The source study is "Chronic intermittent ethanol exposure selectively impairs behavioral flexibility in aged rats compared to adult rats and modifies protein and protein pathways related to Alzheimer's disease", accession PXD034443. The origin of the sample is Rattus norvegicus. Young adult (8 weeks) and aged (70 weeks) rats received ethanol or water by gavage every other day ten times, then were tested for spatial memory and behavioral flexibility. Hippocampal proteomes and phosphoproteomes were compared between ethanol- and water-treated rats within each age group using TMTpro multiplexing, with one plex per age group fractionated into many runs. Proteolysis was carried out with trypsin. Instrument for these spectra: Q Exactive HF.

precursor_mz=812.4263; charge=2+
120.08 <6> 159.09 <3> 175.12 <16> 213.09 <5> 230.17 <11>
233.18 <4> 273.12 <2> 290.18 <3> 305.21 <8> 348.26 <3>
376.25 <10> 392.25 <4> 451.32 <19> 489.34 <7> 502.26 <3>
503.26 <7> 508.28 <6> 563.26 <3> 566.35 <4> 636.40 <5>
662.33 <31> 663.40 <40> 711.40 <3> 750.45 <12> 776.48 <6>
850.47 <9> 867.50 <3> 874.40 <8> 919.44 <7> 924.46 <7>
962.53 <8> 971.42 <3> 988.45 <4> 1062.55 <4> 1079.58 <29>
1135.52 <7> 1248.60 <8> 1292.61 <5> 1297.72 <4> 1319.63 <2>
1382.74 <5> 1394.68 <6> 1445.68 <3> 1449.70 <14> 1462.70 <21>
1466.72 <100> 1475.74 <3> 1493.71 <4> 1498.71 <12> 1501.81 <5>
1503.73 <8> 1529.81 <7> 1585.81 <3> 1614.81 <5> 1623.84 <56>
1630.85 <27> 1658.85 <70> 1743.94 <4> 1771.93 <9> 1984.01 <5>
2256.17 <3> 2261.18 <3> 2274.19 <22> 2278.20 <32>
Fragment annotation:
- 175.12: y1
- 563.26: y4
- 662.33: y5
- 874.40: y7
- 988.45: y8
- 1135.52: y9
- 1248.60: y10
- 376.25: b1
- 489.34: b2
- 636.40: b3
- 750.45: b4
- 962.53: b6
- 273.12: y2-NH3
- 971.42: y8-NH3
- 348.26: a1
- 1623.84: precursor
- 120.08: immonium F
- 159.09: immonium W
- 305.21: cleaved tag
Candidate: (tmtpro)-ALFNPDVSWDR
Match probability: 0.99
PTMs: a TMTpro tag on the N-terminus | Chemical formula: C68[13C]7H111N17[15N]2O21 | Theoretical neutral mass: 1622.8377 Da | Matched intensity: 26% | Bonds covered: 7 of 10 | Measured neutral mass: 1622.838 Da | Termini: one end was not made by the enzyme | Residues the ladder does not order: P5-D6, S8-D10